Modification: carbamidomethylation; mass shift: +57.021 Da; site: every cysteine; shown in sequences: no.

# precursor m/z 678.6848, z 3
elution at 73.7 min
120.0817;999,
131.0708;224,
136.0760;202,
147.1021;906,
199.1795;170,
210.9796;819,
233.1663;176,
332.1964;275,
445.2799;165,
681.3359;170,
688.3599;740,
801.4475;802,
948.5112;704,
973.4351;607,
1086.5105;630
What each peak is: 332.1964 [y3]; 445.2799 [y4]; 688.3599 [y6]; 801.4475 [y7]; 948.5112 [y8]; 681.3359 [b6]; 973.4351 [b8]; 1086.5105 [b9]; 120.0817 [F immonium]; 136.0760 [Y immonium]
First choice: APEHFVYELFLDQLGQK
ID confidence: probable, 90%
Mods: none
Chemical formula: C96H140N22O27
Theoretical neutral mass: 2033.0258 Da
Mass error: +3.3 ppm
Intensity explained: 70%
Bond coverage: 7 of 16
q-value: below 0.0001
From protein: Lysine--tRNA ligase (lysS, Q578R8)
Protein positions: 287-303
Species: Brucella abortus
Neutral mass: 2033.033 Da
Order not shown by the fragments: A1-V6, Y7-E8, D12-Q13, G15-K17

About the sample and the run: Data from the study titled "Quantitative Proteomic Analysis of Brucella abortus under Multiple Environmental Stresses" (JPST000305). Sample: Brucella abortus. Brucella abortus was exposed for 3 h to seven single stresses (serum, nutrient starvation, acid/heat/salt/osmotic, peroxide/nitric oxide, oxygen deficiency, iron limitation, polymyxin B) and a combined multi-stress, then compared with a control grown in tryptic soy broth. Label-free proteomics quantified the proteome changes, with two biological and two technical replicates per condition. Protease used: trypsin. Acquisition instrument: Q Exactive.